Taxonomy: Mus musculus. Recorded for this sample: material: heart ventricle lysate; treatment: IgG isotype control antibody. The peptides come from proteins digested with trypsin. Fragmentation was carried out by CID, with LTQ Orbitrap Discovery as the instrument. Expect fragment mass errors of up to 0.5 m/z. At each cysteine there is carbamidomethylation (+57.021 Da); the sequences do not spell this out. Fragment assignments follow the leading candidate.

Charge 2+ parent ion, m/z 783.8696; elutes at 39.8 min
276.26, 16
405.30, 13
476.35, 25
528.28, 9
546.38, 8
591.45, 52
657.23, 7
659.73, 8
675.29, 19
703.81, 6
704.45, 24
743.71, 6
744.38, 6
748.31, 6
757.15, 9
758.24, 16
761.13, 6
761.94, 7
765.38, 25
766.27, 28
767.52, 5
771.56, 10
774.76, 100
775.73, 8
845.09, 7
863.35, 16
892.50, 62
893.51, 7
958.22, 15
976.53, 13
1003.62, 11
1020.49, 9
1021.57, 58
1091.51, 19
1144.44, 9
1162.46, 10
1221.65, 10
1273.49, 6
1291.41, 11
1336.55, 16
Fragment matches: 276.26 y2 +TR, 405.30 y3 +E, 476.35 y4 +A, 591.45 y5 +D, 704.45 y6 +L, 892.50 y8 +TS, 1021.57 y9 +Q[Deamidated], 1221.65 y11 +SL, 1336.55 y12 +D, 546.38 b5, 675.29 b6 +Q[Deamidated], 863.35 b8 +TS, 976.53 b9 +L, 1091.51 b10 +D, 1162.46 b11 +A, 1003.62 y9-H2O, 528.28 b5-H2O, 657.23 b6-H2O, 1273.49 b12-H2O, 774.76 precursor-H2O^2, 893.51 y8 M+1
Top candidate: MVDSLQ[Deamidated]TSLDAETR
Certainty: secure, 99%
Backbone bonds with an ion: 9 of 13
Order taken from the database: M1-V2, S4-L5, T7-S8, T13-R14